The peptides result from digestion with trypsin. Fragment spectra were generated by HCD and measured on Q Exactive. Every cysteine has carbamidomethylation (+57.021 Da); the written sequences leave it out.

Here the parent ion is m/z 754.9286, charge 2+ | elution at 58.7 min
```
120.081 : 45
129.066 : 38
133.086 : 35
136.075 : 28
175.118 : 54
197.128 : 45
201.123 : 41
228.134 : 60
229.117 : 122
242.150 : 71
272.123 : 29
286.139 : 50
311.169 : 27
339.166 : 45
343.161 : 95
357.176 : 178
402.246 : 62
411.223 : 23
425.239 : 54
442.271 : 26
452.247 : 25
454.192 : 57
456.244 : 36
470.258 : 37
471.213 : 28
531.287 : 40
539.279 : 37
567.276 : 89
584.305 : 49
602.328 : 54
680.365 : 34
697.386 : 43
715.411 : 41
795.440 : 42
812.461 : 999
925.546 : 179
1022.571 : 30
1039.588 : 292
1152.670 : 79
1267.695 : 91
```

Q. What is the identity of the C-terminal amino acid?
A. Arginine, symbol R.

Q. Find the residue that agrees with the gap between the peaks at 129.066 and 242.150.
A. Measured gap 113.084 versus residue mass 113.084: a match to leucine or isoleucine (L/I).

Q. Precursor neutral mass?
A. Take the m/z, subtract 1.00728, multiply what remains by 2, and you get 1507.843 Da.

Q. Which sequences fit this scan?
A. GAIDLNLPLAENLR (confidence 0.99)

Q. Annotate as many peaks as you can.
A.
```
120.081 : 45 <?>
129.066 : 38 <b2>
133.086 : 35 <?>
136.075 : 28 <?>
175.118 : 54 <y1>
197.128 : 45 <?>
201.123 : 41 <internal ID-CO>
228.134 : 60 <internal LN>
229.117 : 122 <internal ID>
242.150 : 71 <b3>
272.123 : 29 <?>
286.139 : 50 <?>
311.169 : 27 <?>
339.166 : 45 <b4-H2O>
343.161 : 95 <internal DLN>
357.176 : 178 <b4>
402.246 : 62 <y3>
411.223 : 23 <internal PLAE>
425.239 : 54 <?>
442.271 : 26 <?>
452.247 : 25 <b5-H2O>
454.192 : 57 <?>
456.244 : 36 <internal IDLN>
470.258 : 37 <b5>
471.213 : 28 <?>
531.287 : 40 <y4>
539.279 : 37 <?>
567.276 : 89 <b6-NH3>
584.305 : 49 <b6>
602.328 : 54 <y5>
680.365 : 34 <b7-NH3>
697.386 : 43 <b7>
715.411 : 41 <y6>
795.440 : 42 <y7-NH3>
812.461 : 999 <y7>
925.546 : 179 <y8>
1022.571 : 30 <y9-NH3>
1039.588 : 292 <y9>
1152.670 : 79 <y10>
1267.695 : 91 <y11>
```

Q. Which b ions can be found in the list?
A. b2, b3, b4, b5, b6 and b7.

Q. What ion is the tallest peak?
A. mz=812.461; ion=y7; description=the last 7 residues (PLAENLR), charge 1+

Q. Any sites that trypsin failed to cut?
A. It has none.